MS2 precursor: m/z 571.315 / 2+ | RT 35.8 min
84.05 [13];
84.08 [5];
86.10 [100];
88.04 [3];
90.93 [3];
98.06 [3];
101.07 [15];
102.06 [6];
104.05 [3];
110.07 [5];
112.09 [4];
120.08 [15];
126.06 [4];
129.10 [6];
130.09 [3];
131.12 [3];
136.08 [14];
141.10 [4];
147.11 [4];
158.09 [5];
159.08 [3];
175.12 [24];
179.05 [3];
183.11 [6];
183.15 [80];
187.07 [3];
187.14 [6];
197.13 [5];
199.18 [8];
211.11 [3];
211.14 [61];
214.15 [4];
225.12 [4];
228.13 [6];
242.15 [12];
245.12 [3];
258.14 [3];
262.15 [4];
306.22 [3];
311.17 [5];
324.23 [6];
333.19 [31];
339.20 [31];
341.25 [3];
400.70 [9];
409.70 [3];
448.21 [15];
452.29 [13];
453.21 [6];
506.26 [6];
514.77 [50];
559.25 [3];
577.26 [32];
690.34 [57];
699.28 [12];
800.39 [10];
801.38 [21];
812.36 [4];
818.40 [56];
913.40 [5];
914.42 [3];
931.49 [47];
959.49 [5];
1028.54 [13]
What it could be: {"LPLQIEDASR": "near certain, 99%"}
Modified residues: none; Chemical formula: C49H84N14O17; Backbone bonds with an ion: 9 of 9; Residues the ladder does not order: none
Peak identities:
84.05,immonium E-18
86.10,immonium L/I
88.04,immonium D
101.07,immonium Q
102.06,immonium E
112.09,immonium R-17
158.09,y1-17
159.08,internal AS
175.12,y1
183.15,a2
187.07,internal DA
211.14,b2
214.15,internal LQ-28
242.15,internal LQ
245.12,y2-17
262.15,y2
306.22,b3-18
324.23,b3
333.19,y3
339.20,internal PLQ
400.70,y7-18^2
409.70,y7^2
448.21,y4
452.29,b4
506.26,y9-17^2
514.77,y9^2
559.25,y5-18
577.26,y5
690.34,y6
800.39,y7-18
801.38,y7-17
818.40,y7
931.49,y8
1028.54,y9

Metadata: The proteins underwent trypsin digestion. The peptide ions were fragmented by HCD.